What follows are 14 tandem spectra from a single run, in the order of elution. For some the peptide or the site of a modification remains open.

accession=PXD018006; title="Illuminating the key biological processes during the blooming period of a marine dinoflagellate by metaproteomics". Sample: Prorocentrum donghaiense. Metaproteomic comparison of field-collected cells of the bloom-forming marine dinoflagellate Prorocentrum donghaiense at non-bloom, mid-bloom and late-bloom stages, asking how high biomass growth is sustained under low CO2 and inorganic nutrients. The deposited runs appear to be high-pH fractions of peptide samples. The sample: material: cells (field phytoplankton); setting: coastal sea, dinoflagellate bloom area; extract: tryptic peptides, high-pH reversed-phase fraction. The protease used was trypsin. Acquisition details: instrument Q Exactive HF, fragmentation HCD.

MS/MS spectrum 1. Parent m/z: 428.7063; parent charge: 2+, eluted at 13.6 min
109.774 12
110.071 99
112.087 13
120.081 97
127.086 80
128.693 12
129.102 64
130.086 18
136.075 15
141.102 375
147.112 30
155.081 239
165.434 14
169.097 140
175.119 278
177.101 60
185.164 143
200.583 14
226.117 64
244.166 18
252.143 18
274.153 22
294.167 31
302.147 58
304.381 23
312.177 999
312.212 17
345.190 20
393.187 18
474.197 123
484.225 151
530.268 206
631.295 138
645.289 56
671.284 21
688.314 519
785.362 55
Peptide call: APGFGDHR
Confidence in the match: 99%
Error: -0.8 ppm
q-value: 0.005
Measured neutral mass: 855.398 Da
Ions assigned: 312.177 y2, 688.314 y6, 141.102 a2, 175.119 y1, 155.081 int(PG), 484.225 y4, 169.097 b2, 631.295 y5, 474.197 int(PGFGD), 110.071 imm(H), 120.081 imm(F), 127.086 int(PG-CO), 226.117 b3, 302.147 int(PGF), 785.362 y7, 294.167 y2-H2O, 671.284 y6-NH3, 393.187 y7²⁺, 112.087 imm(R-NH3)

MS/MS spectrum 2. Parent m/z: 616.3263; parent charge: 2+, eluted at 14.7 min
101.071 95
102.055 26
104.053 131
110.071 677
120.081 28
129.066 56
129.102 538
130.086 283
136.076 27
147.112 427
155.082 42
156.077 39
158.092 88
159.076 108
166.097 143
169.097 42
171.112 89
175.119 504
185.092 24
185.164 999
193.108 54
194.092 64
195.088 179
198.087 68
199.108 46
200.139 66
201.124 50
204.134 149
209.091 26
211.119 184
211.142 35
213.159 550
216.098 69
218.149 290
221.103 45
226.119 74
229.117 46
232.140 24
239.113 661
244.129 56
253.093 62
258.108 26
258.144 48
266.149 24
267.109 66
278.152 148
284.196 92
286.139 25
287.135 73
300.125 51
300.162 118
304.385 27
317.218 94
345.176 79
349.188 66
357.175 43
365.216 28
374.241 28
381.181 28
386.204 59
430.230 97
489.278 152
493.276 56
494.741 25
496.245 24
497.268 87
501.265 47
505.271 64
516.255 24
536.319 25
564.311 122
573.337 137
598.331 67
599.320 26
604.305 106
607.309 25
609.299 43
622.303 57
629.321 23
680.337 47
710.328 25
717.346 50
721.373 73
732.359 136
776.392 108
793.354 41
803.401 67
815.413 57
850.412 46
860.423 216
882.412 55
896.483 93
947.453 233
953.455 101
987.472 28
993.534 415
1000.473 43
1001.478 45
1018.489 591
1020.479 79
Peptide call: HTPPAVQAPDAK
Confidence in the match: 99%
Error: +1.9 ppm
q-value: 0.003
Measured neutral mass: 1230.638 Da
Ions assigned: 110.071 imm(H), 239.113 b2, 129.102 y1-H2O, 147.112 y1, 993.534 y10, 218.149 y2, 130.086 y1-NH3, 211.119 a2, 564.311 int(PPAVQA), 430.230 y4, 101.071 imm(Q), 896.483 y9, 497.268 y10²⁺, 200.139 y2-H2O, 493.276 int(PPAVQ), 201.124 y2-NH3, 501.265 y5, 221.103 b2-H2O, 365.216 int(PPAV), 266.149 int(PPA), 629.321 y6

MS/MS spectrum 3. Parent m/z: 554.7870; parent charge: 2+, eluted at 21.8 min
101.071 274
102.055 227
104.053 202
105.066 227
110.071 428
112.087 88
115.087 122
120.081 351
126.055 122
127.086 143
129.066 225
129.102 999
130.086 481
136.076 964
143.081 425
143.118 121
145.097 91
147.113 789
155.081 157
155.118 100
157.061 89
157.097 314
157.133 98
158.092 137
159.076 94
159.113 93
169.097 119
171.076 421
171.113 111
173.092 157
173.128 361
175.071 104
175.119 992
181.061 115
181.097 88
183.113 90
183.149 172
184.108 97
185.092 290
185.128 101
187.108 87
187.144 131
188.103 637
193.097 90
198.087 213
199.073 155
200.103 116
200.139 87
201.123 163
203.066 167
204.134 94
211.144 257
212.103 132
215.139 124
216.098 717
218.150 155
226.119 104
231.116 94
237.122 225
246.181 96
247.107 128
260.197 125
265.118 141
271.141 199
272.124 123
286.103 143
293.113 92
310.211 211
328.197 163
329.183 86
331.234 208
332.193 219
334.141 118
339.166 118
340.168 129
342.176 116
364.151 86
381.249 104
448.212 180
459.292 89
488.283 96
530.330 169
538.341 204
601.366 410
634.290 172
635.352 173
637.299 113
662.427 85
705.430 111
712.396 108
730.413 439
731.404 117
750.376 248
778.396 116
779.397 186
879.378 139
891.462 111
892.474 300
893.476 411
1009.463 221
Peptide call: NTYEAAQAIK
Confidence in the match: 99%
Error: +3.1 ppm
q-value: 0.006
Measured neutral mass: 1107.559 Da
Ions assigned: 129.102 y1-H2O, 136.076 imm(Y), 147.113 y1, 216.098 b2, 188.103 a2, 130.086 y1-NH3, 730.413 y7, 893.476 y8, 601.366 y6, 101.071 imm(Q), 102.055 imm(E), 198.087 b2-H2O, 331.234 y3, 271.141 int(AAQ), 530.330 y5, 199.073 b2-NH3, 260.197 y2, 272.124 int(EAA), 342.176 int(AAQA), 712.396 y7-H2O, 459.292 y4, 364.151 int(YEA)

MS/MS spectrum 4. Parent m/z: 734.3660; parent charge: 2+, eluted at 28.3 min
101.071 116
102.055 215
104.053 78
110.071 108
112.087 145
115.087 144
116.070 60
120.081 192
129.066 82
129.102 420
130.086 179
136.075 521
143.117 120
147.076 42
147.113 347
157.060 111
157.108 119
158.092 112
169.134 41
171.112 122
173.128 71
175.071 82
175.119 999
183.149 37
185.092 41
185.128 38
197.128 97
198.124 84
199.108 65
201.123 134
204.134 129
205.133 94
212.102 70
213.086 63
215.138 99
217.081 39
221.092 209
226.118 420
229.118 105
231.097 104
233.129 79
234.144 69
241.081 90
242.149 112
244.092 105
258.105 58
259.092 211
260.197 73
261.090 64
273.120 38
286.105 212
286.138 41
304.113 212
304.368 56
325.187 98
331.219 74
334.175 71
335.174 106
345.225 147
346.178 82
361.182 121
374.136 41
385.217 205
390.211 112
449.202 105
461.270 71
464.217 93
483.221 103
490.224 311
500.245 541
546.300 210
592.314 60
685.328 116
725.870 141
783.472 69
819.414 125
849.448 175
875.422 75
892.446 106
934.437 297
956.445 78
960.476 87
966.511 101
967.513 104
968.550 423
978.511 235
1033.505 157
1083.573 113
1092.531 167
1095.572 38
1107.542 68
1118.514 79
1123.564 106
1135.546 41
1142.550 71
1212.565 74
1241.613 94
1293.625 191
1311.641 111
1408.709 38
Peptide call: RVTYLVMDEADR
Confidence in the match: 90%
Error: -0.9 ppm
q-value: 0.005
Measured neutral mass: 1466.717 Da
Ions assigned: 175.119 y1, 136.075 imm(Y), 490.224 y4, 978.511 b8, 102.055 imm(E), 1293.625 b11, 112.087 imm(R-NH3), 361.182 y3, 157.108 y1-H2O, 158.092 y1-NH3, 1311.641 y11, 104.053 imm(M), 1212.565 y10, 1107.542 b9, 273.120 y2-NH3

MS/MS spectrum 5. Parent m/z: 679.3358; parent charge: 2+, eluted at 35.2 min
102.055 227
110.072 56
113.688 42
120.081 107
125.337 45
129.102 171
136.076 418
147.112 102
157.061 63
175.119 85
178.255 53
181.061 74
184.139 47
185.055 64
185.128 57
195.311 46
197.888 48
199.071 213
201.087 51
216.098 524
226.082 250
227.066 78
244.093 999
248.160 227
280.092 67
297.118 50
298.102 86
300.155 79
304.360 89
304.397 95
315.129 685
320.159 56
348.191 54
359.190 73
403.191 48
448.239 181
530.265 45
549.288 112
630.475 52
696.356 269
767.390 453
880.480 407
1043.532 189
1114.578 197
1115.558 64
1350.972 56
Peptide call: NEAYLAFTAETK
Confidence in the match: 99%
Error: +0.7 ppm
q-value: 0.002
Measured neutral mass: 1356.657 Da
Ions assigned: 244.093 b2, 315.129 b3, 216.098 a2, 767.390 y7, 136.076 imm(Y), 880.480 y8, 696.356 y6, 226.082 b2-H2O, 102.055 imm(E), 248.160 y2, 1114.578 y10, 1043.532 y9, 448.239 y4, 129.102 y1-H2O, 549.288 y5, 120.081 imm(F), 147.112 y1, 298.102 b3-NH3, 227.066 b2-NH3, 359.190 y3-H2O, 185.128 int(LA), 320.159 int(AFT), 348.191 int(AYL), 201.087 int(EA), 297.118 b3-H2O

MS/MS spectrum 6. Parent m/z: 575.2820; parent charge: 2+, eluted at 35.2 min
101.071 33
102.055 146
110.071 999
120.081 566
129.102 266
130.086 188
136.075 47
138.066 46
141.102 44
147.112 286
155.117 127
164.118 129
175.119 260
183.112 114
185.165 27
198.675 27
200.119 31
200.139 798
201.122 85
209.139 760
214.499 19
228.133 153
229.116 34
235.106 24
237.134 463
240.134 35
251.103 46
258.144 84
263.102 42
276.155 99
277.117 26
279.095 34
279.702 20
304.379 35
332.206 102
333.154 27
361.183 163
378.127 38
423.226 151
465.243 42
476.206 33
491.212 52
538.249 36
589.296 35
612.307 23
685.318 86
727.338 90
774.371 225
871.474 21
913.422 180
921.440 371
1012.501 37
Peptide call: HVLDFDFEK
Confidence in the match: 99%
Error: -0.7 ppm
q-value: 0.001
Measured neutral mass: 1148.549 Da
Ions assigned: 110.071 imm(H), 209.139 a2, 120.081 imm(F), 237.134 b2, 147.112 y1, 129.102 y1-H2O, 130.086 y1-NH3, 913.422 y7, 423.226 y3, 102.055 imm(E), 332.206 b3-H2O, 276.155 y2, 727.338 b6, 685.318 y5, 201.122 int(LD-CO), 258.144 y2-H2O, 491.212 int(LDFD), 263.102 int(DF), 465.243 b4, 378.127 int(DFD), 1012.501 y8, 538.249 y4, 229.116 int(LD), 277.117 int(FE), 235.106 int(DF-CO), 612.307 b5

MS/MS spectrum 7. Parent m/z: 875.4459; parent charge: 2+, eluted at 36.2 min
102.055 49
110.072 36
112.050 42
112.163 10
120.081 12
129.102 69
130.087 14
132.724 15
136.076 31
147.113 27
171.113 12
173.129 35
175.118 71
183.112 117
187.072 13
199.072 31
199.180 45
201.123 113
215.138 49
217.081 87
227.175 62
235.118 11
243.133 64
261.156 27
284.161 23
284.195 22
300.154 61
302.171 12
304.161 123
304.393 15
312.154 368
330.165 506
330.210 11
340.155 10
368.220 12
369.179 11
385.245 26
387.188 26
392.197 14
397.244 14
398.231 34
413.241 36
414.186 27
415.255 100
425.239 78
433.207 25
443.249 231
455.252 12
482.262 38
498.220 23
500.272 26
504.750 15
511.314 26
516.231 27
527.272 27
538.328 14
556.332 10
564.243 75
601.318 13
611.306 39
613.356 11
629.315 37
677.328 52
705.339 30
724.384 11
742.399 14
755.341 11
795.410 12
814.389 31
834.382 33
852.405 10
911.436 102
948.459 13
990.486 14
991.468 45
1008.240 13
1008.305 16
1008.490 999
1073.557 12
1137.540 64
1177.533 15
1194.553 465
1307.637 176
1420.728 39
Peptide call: ISELLGEPPHIMEER
Confidence in the match: 99%
Error: +0.3 ppm
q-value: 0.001
Measured neutral mass: 1748.877 Da
Ions assigned: 1008.490 y8, 330.165 b3, 1194.553 y10, 312.154 b3-H2O, 443.249 b4, 1307.637 y11, 304.161 y2, 183.112 b2-H2O, 201.123 b2, 911.436 y7, 415.255 a4, 217.081 int(SE), 425.239 b4-H2O, 564.243 y4, 175.118 y1, 1137.540 y9, 243.133 int(EL), 227.175 int(LL), 300.154 int(LGE), 677.328 y5, 102.055 imm(E), 215.138 int(EL-CO), 199.180 int(LL-CO), 991.468 y8-NH3, 1420.728 y12, 413.241 int(ELLG), 110.072 imm(H), 173.129 a2, 814.389 y6, 199.072 int(SE-H2O), 705.339 int(PPHIME), 433.207 y3, 284.195 int(LLG), 1177.533 y10-NH3, 504.750 y8²⁺, 990.486 y8-H2O, 742.399 b7, 538.328 b5-H2O, 187.072 int(GE), 171.113 int(LG), 1073.557 b10, 302.171 a3, 235.118 int(PH), 724.384 b7-H2O, 613.356 b6, 556.332 b5

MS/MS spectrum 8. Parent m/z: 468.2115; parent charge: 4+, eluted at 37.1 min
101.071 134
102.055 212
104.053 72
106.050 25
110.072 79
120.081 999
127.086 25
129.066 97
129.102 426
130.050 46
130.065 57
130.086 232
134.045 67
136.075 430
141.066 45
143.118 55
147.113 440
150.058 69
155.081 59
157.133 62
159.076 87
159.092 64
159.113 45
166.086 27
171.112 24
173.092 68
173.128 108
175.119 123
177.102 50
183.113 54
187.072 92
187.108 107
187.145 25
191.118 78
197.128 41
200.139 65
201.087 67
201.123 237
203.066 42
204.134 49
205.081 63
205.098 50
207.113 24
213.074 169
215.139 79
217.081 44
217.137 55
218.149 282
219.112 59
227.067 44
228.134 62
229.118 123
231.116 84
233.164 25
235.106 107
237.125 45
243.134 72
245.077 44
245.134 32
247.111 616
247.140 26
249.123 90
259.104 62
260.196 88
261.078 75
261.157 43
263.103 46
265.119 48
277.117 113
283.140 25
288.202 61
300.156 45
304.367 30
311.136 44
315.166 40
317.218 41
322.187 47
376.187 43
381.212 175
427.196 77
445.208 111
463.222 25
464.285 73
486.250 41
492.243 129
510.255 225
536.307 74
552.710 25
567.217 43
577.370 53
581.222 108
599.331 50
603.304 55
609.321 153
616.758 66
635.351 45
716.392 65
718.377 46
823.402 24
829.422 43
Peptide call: not identified
Measured neutral mass: 1868.817 Da

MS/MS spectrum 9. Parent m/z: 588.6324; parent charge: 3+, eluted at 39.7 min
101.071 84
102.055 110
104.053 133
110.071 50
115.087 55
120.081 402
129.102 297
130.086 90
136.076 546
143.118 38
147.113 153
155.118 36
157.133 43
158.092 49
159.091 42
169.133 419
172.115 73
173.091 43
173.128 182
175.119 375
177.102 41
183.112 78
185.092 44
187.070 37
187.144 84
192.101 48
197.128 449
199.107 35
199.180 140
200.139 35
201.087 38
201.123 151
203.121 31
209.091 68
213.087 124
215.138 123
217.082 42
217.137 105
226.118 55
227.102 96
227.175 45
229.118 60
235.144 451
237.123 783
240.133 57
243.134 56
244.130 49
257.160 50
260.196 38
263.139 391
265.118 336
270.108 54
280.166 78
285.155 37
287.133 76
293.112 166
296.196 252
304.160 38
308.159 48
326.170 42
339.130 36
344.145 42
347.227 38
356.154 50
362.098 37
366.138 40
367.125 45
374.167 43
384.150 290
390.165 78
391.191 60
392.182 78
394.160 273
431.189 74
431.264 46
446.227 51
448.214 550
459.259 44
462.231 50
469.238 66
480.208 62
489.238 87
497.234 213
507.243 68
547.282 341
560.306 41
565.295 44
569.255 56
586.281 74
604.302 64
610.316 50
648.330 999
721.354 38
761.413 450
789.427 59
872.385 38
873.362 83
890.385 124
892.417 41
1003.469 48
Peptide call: TYELPDGNIITVGSER
Confidence in the match: 99%
Error: +0.9 ppm
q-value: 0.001
Measured neutral mass: 1762.875 Da
Ions assigned: 648.330 y6, 237.123 a2, 448.214 y4, 136.076 imm(Y), 761.413 y7, 197.128 int(IT-H2O), 175.119 y1, 547.282 y5, 265.118 b2, 384.150 int(PDGN), 394.160 b3, 497.234 int(PDGNI), 173.128 int(TV-CO), 293.112 int(YE), 201.123 int(TV), 199.180 int(II-CO), 890.385 b8, 213.087 int(PD), 215.138 int(IT), 102.055 imm(E), 489.238 b4-H2O, 187.144 int(IT-CO), 873.362 b8-NH3, 183.112 int(TV-H2O), 287.133 y2-NH3, 586.281 b5-H2O, 431.189 y4-NH3, 507.243 b4, 604.302 b5, 391.191 y3, 243.134 int(EL), 226.118 int(VGS-H2O), 270.108 int(PDG), 610.316 int(PDGNII), 244.130 int(VGS), 158.092 y1-NH3, 1003.469 b9, 227.175 int(II), 185.092 int(PD-CO), 374.167 y3-NH3, 326.170 int(LPD), 217.082 int(SE), 304.160 y2, 285.155 int(GNI)

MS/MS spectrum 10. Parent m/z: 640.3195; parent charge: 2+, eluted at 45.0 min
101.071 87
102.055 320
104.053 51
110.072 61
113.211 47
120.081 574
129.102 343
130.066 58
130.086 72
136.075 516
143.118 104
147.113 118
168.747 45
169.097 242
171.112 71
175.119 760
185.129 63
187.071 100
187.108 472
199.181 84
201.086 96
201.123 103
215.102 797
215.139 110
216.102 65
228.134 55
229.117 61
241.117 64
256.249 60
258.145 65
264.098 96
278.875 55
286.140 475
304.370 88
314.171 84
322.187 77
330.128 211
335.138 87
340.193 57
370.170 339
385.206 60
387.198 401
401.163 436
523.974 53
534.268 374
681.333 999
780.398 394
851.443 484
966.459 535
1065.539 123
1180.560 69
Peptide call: VDVDAVFFPDR
Confidence in the match: 99%
Error: -0.0 ppm
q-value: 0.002
Measured neutral mass: 1278.624 Da
Ions assigned: 681.333 y5, 215.102 b2, 175.119 y1, 120.081 imm(F), 966.459 y8, 851.443 y7, 286.140 int(VDA), 187.108 a2, 401.163 int(DVDA), 387.198 y3, 780.398 y6, 534.268 y4, 370.170 y3-NH3, 330.128 int(DVD), 1065.539 y9, 143.118 int(AV-CO), 187.071 int(DA), 314.171 b3, 171.112 int(AV), 1180.560 y10, 385.206 int(VDAV)

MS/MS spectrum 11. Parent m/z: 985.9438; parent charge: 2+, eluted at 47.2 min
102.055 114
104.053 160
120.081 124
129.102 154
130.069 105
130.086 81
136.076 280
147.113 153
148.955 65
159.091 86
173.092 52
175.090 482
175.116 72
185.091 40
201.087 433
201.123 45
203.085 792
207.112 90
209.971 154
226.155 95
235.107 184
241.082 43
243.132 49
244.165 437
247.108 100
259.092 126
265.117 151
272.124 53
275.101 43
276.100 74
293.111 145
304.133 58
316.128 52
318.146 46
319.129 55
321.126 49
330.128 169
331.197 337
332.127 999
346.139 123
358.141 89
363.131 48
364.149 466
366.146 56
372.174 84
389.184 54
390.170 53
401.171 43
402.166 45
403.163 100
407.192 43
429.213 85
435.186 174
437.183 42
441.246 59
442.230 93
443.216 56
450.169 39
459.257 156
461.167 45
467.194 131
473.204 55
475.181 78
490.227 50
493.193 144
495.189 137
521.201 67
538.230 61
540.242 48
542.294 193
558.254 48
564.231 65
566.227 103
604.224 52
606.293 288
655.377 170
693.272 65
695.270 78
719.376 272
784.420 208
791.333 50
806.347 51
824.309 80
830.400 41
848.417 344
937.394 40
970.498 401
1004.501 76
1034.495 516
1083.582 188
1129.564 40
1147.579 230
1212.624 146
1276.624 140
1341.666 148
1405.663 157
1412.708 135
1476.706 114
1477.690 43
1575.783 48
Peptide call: MAEYAEELWELM(+15.99)QSPK
Confidence in the match: 99%
Error: -3.6 ppm
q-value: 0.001
Measured neutral mass: 1969.873 Da
Ions assigned: 332.127 b3, 203.085 b2, 1034.495 y8, 175.090 a2, 364.149 int(AEY), 244.165 y2, 201.087 int(AE), 970.498 y8-CH4SO, 848.417 y7, 331.197 y3, 606.293 y5, 136.076 imm(Y), 719.376 y6, 1147.579 y9, 784.420 y7-CH4SO, 542.294 y5-CH4SO, 1083.582 y9-CH4SO, 235.107 int(YA), 435.186 int(AEYA), 655.377 y6-CH4SO, 330.128 int(AEE), 104.053 imm(M), 1405.663 y11, 459.257 y4, 129.102 y1-H2O, 147.113 y1, 265.117 int(EY-CO), 1341.666 y11-CH4SO, 1212.624 y10-CH4SO, 293.111 int(EY), 493.193 int(EYAE), 1276.624 y10, 495.189 b4, 1412.708 y12-CH4SO, 467.194 a4, 259.092 int(EE), 346.139 int(AEY-H2O), 1476.706 y12, 102.055 imm(E), 566.227 b5, 226.155 y2-H2O, 442.230 y4-NH3, 207.112 int(YA-CO), 159.091 imm(W), 429.213 int(ELW), 372.174 int(EEL), 130.086 y1-NH3, 824.309 b7, 695.270 b6, 276.100 int(M(+15.99)Q), 538.230 a5, 441.246 y4-H2O, 304.133 a3, 443.216 int(AEEL), 389.184 int(LM(+15.99)Q), 390.170 int(ELM(+15.99)), 316.128 int(WE), 173.092 int(AE-CO), 243.132 int(EL), 363.131 int(M(+15.99)QS), 558.254 int(EELW), 241.082 int(EE-H2O), 275.101 int(EY-H2O), 830.400 y7-H2O, 185.091 int(SP), 937.394 b8, 1129.564 y9-H2O

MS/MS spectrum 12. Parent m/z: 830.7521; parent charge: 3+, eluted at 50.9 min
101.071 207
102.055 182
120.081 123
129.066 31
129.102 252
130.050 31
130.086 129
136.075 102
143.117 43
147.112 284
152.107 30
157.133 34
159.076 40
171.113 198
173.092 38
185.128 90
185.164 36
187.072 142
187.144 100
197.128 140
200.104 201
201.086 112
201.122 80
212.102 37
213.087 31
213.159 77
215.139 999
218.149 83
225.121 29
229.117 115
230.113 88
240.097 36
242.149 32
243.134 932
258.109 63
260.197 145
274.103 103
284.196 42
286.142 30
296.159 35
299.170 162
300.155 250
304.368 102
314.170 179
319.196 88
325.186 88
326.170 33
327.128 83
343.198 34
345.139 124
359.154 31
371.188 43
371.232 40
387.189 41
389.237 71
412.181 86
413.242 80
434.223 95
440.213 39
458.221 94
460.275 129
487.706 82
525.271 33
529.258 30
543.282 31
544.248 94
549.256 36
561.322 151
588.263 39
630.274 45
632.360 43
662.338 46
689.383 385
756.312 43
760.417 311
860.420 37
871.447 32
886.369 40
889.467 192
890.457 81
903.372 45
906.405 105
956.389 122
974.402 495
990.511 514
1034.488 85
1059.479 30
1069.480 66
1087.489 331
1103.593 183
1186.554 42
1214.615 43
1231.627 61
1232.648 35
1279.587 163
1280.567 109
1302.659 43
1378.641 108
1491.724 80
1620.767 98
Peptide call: LEASGELAVEIVNMKEDLDDTAK
Confidence in the match: 90%
Error: +5.5 ppm
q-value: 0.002
Measured neutral mass: 2489.234 Da
Ions assigned: 215.139 a2, 243.134 b2, 147.112 y1, 129.102 y1-H2O, 300.155 int(GEL), 102.055 imm(E), 314.170 b3, 1279.587 y11, 130.086 y1-NH3, 345.139 int(EASG), 1378.641 y12, 906.405 y8, 274.103 int(SGE), 1620.767 y14, 434.223 y4, 458.221 b5, 319.196 y3, 1034.488 y9, 218.149 y2, 201.122 y2-NH3, 1491.724 y13, 662.338 y6, 284.196 int(LAV), 440.213 b5-H2O, 860.420 y15²⁺, 549.256 y5, 296.159 b3-H2O, 225.121 b2-H2O

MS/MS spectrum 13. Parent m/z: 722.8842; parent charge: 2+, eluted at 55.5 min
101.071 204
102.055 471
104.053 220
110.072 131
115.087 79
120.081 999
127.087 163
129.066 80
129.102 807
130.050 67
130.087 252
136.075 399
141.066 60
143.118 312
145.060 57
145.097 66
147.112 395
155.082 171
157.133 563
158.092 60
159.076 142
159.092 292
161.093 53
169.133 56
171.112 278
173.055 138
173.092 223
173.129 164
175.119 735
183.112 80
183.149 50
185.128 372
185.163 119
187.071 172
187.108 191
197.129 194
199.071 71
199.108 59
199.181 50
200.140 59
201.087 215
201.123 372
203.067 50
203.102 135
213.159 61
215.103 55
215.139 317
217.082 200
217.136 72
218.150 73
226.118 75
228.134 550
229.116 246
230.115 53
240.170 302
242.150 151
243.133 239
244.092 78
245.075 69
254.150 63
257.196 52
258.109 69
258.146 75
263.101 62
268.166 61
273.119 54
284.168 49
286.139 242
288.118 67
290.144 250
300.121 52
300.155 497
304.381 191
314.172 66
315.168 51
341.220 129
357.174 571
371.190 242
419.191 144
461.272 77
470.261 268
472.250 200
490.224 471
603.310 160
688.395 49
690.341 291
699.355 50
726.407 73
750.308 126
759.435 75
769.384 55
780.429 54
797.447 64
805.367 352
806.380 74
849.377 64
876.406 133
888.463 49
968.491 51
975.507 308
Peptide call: AIDAVSEAQVTAAAK
Confidence in the match: 99%
Error: -2.1 ppm
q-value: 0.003
Measured neutral mass: 1443.754 Da
Ions assigned: 129.102 y1-H2O, 157.133 a2, 300.155 b3, 102.055 imm(E), 147.112 y1, 201.123 y2-NH3, 185.128 b2, 975.507 y10, 470.261 b5, 130.087 y1-NH3, 371.190 b4, 101.071 imm(Q), 461.272 y5, 759.435 y8, 218.150 y2, 200.140 y2-H2O, 688.395 y7

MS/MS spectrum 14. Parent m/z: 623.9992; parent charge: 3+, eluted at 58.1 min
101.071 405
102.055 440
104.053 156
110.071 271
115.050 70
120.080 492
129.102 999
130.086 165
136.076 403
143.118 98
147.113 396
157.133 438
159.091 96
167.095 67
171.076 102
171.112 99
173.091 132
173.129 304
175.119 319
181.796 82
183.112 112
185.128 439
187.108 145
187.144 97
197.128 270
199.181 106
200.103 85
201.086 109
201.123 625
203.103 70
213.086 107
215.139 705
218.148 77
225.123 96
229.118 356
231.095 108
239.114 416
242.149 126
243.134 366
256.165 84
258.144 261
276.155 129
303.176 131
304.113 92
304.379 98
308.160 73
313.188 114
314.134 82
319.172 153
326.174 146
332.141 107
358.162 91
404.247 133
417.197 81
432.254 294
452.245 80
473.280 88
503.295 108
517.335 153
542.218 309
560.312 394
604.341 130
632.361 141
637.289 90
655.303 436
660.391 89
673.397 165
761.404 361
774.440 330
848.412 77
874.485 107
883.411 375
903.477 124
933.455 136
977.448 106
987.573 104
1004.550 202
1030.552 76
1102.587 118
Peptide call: THSTDILDLLEDLKEK
Confidence in the match: 50%
Lower-ranked matches: THSTDILDLLEDIKEK - 50%
These differ only by I and L, which have the same mass.
Measured neutral mass: 1868.976 Da
Ions assigned, taking the likeliest candidate: 129.102 y1-H2O, 102.055 imm(E), 655.303 b6, 239.114 b2, 147.113 y1, 883.411 b8, 761.404 y6, 542.218 b5, 110.071 imm(H), 258.144 y2-H2O, 130.086 y1-NH3, 517.335 y4, 632.361 y5, 404.247 y3, 276.155 y2, 1102.587 y9, 874.485 y7, 987.573 y8, 304.113 int(STD), 358.162 int(LED), 637.289 b6-H2O, 417.197 int(STDI)